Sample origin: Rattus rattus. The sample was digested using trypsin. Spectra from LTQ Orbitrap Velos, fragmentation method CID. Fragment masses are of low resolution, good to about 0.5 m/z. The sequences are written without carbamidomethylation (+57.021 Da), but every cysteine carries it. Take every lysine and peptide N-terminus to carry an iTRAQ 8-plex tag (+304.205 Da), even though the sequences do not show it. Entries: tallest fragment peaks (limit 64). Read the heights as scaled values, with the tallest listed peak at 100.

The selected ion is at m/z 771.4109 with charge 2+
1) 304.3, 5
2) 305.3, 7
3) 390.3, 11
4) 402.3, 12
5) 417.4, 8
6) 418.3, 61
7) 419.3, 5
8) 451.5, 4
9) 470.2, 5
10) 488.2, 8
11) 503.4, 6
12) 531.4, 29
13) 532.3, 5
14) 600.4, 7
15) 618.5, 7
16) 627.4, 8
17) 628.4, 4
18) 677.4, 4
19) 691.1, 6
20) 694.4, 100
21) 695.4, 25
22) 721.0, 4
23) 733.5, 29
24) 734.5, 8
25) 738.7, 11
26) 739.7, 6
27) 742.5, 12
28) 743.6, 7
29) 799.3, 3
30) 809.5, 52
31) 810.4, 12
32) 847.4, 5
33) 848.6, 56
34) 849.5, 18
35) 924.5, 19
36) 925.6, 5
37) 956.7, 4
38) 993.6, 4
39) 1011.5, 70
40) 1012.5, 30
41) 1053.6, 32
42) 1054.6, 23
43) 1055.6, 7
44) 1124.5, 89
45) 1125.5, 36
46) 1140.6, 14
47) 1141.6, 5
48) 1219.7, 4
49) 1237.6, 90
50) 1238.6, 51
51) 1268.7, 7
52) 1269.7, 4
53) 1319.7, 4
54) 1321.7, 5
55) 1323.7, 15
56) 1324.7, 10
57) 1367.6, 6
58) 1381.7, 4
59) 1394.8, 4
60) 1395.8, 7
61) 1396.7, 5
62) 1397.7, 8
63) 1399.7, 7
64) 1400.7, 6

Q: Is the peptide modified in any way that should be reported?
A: No modification to report.

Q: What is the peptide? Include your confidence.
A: LLSDDYEQVR
Est. probability: 99%

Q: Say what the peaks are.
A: [(390.3, "a1"), (402.3, "y3"), (418.3, "b1"), (419.3, "b1 13C"), (503.4, "a2"), (531.4, "y4 or b2"), (600.4, "b3-H2O"), (618.5, "b3"), (677.4, "y5-NH3"), (694.4, "y5"), (695.4, "y5 13C"), (733.5, "b4"), (734.5, "b4 13C"), (809.5, "y6"), (810.4, "y6 13C"), (848.6, "b5"), (849.5, "b5 13C"), (924.5, "y7"), (925.6, "y7 13C"), (993.6, "b6-H2O"), (1011.5, "y8"), (1012.5, "y8 13C"), (1124.5, "y9"), (1125.5, "y9 13C"), (1140.6, "b7"), (1141.6, "b7 13C"), (1268.7, "b8"), (1269.7, "b8 13C"), (1367.6, "b9")]

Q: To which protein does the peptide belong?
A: Integrator complex subunit 4 (Ints4, A0ABK0LSN0, Rattus norvegicus), residues 274 to 283.

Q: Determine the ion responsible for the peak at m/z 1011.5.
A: m/z 1011.5: y8, the last 8 residues (SDDYEQVR), charge 1+.

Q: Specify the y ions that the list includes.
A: y3, y5, y6, y7, y8 and y9.

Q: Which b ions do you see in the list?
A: b1, b3, b4, b5, b7, b8 and b9.